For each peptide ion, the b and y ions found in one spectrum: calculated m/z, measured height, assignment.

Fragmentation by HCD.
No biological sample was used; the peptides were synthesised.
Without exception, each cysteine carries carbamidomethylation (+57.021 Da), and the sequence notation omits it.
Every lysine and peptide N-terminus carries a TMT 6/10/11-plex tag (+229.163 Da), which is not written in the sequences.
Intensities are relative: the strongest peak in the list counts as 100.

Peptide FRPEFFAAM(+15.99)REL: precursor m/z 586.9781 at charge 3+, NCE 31
(132.102 13%)(y1+) (267.173 52%)(b2++) (380.221 87%)(b4++)
(417.246 17%)(y3+) (427.215 9%)(y7++) (453.755 30%)(b5++)
(527.290 35%)(b6++) (533.340 13%)(b2+) (562.808 61%)(b7++)
(564.281 13%)(y4+) (598.327 100%)(b8++) (635.318 30%)(y5+)
(671.844 30%)(b9++) (706.355 43%)(y6+) (853.424 22%)(y7+)
(1000.492 13%)(y8+)

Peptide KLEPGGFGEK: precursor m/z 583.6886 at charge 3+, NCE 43
(294.218 69%)(b1++) (350.760 35%)(b2++) (376.276 58%)(y1+)
(415.281 100%)(b3++) (460.756 7%)(y7++) (463.807 11%)(b4++)
(492.318 16%)(b5++) (505.318 16%)(y2+) (520.829 21%)(b6++)
(562.340 58%)(y3+) (587.428 39%)(b1+) (594.363 4%)(b7++)
(622.874 8%)(b8++) (687.395 5%)(b9++) (700.512 15%)(b2+)
(709.408 15%)(y4+) (766.430 19%)(y5+) (823.451 28%)(y6+)
(829.555 27%)(b3+) (920.504 57%)(y7+) (983.629 3%)(b5+)
(1040.651 3%)(b6+) (1049.547 5%)(y8+) (1162.631 4%)(y9+)

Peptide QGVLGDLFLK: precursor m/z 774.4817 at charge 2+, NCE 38
(358.229 69%)(b1+) (376.276 94%)(y1+) (415.250 53%)(b2+)
(489.360 50%)(y2+) (514.319 84%)(b3+) (627.403 42%)(b4+)
(636.428 37%)(y3+) (684.424 12%)(b5+) (749.512 73%)(y4+)
(799.451 100%)(b6+) (864.539 11%)(y5+) (912.535 31%)(b7+)
(921.561 45%)(y6+) (1034.645 37%)(y7+) (1059.604 27%)(b8+)
(1133.713 5%)(y8+) (1172.688 14%)(b9+) (1190.735 28%)(y9+)

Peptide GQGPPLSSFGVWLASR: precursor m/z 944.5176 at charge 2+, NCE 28
(175.119 21%)(y1+) (262.151 7%)(y2+) (287.192 13%)(b1+)
(333.188 9%)(y3+) (415.250 37%)(b2+) (446.272 7%)(y4+)
(472.272 43%)(b3+) (569.324 9%)(b4+) (632.352 13%)(y5+)
(708.885 19%)(y13++) (779.461 12%)(b6+) (788.441 9%)(y7+)
(866.493 11%)(b7+) (935.510 100%)(y8+) (1022.542 8%)(y9+)
(1100.594 7%)(b9+) (1109.574 14%)(y10+) (1256.684 12%)(b11+)
(1319.711 6%)(y12+)